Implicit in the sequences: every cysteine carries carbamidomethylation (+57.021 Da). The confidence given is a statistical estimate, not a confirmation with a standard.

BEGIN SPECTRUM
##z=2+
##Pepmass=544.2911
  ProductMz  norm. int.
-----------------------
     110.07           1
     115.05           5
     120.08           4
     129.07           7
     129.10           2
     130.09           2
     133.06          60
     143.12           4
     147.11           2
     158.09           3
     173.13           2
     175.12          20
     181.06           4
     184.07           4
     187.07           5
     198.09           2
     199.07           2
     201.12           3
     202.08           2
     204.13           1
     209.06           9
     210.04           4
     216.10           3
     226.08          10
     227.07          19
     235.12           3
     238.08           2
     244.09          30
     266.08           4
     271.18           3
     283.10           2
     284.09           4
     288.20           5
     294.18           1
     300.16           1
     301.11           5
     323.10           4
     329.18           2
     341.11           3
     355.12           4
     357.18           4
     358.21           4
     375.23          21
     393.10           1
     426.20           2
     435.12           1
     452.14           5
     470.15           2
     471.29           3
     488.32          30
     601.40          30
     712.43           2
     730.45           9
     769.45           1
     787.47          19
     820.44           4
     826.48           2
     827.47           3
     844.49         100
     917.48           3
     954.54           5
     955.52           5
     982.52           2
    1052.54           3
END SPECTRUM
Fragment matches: y1 +R = 175.12, y2 +L = 288.20, y3 +S = 375.23, y4 +L = 488.32, y5 +I = 601.40, y6 +E = 730.45, y7 +G = 787.47, y8 +G = 844.49, b2 +DQ = 244.09, b3 +G = 301.11, y1-NH3 = 158.09, y2-NH3 = 271.18, y3-NH3 = 358.21, y4-NH3 = 471.29, y6-H2O = 712.43, y7-H2O = 769.45, y8-H2O = 826.48, y8-NH3 = 827.47, y9-H2O = 954.54, y9-NH3 = 955.52, b2-H2O = 226.08, b2-NH3 = 227.07, b3-H2O = 283.10, b3-NH3 = 284.09, b4-NH3 = 341.11, b5-NH3 = 470.15, a2 = 216.10, int(GG) = 115.05, int(LS-CO) = 173.13, int(GE) = 187.07, int(LS) = 201.12, int(GEI) = 300.16, int(GGEI) = 357.18
Proposed peptide: DQGGEILSLR, probability 99%
Calculated mass: 1086.5669 Da | Precursor error: +0.7 ppm | Cleavages seen: 8 of 9

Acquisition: The study covers Spodoptera frugiperda and Trichoplusia ni. The sample: strain: Sf21; material: cells; extract: tryptic peptides, high pH reversed-phase prefractionated; method: MaxQuant Andromeda peak list, HCD FTMS. Cleaved with trypsin. Multiply charged fragments may be listed at their singly charged m/z, since the data were charge-deconvoluted.